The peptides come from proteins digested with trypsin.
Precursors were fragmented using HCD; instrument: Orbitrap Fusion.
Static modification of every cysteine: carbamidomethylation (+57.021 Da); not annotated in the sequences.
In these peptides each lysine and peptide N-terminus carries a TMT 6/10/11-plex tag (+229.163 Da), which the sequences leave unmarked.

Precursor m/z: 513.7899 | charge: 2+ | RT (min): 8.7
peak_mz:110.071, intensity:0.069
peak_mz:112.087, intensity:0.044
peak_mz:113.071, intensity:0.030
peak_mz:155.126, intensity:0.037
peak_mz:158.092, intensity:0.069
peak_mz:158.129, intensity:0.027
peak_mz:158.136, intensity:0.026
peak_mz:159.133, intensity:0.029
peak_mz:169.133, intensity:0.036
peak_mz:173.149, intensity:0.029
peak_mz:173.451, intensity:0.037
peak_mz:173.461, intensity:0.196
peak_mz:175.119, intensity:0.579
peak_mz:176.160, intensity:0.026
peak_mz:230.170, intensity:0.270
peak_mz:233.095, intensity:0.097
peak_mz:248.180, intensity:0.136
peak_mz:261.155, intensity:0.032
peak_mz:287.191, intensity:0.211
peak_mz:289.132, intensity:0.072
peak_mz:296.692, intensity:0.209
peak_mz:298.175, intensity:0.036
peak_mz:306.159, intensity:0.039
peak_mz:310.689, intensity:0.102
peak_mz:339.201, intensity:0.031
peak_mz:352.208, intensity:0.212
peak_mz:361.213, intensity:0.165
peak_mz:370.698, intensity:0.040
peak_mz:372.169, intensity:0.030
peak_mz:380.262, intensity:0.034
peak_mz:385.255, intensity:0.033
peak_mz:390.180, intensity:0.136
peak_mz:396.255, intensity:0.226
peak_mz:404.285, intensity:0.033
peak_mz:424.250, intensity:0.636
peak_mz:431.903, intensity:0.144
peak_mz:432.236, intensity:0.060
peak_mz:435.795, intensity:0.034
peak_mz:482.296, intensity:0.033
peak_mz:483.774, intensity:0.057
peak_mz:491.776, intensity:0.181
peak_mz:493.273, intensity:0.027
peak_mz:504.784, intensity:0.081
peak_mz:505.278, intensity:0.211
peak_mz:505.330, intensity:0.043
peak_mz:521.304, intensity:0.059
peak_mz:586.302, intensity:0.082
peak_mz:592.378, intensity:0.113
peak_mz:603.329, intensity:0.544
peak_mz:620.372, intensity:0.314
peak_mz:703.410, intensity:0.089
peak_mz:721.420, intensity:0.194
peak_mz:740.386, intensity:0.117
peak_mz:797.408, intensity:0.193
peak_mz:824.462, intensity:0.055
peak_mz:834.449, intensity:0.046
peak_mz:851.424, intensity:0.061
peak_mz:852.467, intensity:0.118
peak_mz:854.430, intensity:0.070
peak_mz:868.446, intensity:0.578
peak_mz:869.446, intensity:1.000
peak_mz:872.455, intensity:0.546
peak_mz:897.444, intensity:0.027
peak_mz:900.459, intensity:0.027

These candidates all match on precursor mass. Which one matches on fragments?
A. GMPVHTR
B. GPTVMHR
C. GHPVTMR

Pick C, GHPVTMR. Compare the matched b and y ions: 5 for A, 5 for B and 13 for C.

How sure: 99%
Interpreted peaks: 110.071 H immonium, 112.087 R-NH3 immonium, 158.092 y1-NH3, 175.119 y1, 230.170 tag ion, 233.095 int TM, 287.191 b1, 289.132 y2-NH3, 298.175 int PVT, 306.159 y2, 310.689 b4++, 352.208 b5-H2O++, 361.213 b5++, 370.698 y6++, 390.180 y3-NH3, 396.255 a2, 424.250 b2, 504.784 precursor-H2O++, 505.278 precursor-NH3++, 521.304 b3, 586.302 y5-NH3, 592.378 a4, 603.329 y5, 620.372 b4, 703.410 b5-H2O, 721.420 b5, 740.386 y6, 824.462 a6, 834.449 b6-H2O, 852.467 b6